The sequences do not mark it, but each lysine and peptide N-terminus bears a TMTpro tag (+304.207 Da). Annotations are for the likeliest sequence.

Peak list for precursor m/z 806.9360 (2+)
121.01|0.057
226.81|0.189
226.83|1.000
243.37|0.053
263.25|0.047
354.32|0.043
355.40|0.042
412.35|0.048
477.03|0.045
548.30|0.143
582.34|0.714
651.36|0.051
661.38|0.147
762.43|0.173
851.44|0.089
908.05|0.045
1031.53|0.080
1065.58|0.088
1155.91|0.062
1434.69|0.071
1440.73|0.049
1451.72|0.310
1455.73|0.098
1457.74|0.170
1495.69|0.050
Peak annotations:
548.30,b2
582.34,y4
661.38,b3
762.43,b4
851.44,y7
1031.53,b7
1065.58,y9
Peptide candidates:
* NEITPGN[+0.9840]FIFR - 0.70
* something else - 0.30
Precursor neutral mass: 1611.857 Da

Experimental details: The peptides result from digestion with trypsin. The spectra were recorded on Orbitrap Fusion Lumos.